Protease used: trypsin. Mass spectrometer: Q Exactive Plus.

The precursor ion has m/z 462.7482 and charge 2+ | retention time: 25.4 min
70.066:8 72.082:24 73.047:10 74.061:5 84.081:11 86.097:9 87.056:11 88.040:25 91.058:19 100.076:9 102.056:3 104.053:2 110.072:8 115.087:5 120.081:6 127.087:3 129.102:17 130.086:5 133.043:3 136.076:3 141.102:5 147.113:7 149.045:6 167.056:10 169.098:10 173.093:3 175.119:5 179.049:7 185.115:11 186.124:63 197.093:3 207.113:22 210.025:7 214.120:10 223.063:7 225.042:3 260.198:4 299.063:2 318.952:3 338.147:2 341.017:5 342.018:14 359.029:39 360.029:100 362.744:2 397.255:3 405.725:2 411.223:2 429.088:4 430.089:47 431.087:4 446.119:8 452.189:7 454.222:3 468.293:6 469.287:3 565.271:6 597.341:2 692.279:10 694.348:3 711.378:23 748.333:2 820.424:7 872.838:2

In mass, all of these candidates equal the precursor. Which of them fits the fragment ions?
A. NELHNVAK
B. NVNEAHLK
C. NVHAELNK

B, which is NVNEAHLK. Count of matched b and y ions: 2 for A, 8 for B and 4 for C.

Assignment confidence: 0.99
Fragment matches: y1 (147.113); y2 (260.198); y3 (397.255); y4 (468.293); y5 (597.341); y6 (711.378); y7++ (405.725); b2 (214.120); y1-H2O (129.102); y1-NH3 (130.086); y6-NH3 (694.348); b2-NH3 (197.093); a1 (87.056); a2 (186.124); int(EAH) (338.147); int(NEAH) (452.189); imm(V) (72.082); imm(K-NH3) (84.081); imm(L/I) (86.097); imm(E) (102.056); imm(H) (110.072)